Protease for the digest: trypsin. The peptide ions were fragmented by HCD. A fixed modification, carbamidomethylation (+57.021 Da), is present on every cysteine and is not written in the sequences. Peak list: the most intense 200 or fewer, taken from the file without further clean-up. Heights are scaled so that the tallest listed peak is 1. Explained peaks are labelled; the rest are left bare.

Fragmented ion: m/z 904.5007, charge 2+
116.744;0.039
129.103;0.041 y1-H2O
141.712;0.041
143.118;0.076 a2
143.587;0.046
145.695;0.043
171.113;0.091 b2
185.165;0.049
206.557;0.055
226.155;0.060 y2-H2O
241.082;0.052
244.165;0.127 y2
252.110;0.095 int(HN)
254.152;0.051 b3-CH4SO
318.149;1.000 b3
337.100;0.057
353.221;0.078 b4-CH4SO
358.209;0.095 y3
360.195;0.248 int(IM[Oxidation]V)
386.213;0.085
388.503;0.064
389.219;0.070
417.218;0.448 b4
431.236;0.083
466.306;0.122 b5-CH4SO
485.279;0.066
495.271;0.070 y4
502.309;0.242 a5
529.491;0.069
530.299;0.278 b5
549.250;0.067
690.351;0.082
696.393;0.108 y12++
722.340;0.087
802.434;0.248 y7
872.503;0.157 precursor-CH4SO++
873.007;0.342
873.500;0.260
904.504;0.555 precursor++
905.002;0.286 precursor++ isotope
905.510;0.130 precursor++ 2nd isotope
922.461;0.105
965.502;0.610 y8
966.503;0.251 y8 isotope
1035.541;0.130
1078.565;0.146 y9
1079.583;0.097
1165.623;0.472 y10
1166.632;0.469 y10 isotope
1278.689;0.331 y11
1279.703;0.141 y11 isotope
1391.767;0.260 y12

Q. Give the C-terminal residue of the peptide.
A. Lysine (K)

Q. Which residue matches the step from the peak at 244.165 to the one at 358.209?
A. They sit 114.044 apart, and that matches asparagine (N) (residue mass 114.043).

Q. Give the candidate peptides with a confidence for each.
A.
1. GIM[Oxidation]VLLSIYGLHHNPK (99%)

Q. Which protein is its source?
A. Cytochrome P450 4A11 (CYP4A11, Q02928), residues 408 to 423; number of other genes with the same peptide: 1.

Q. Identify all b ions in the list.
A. b2, b3, b4 and b5.

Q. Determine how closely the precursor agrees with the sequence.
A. By calculation the m/z is 904.4980, which means an error of +3.0 ppm.

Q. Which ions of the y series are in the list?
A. y2, y3, y4, y7, y8, y9, y10, y11 and y12.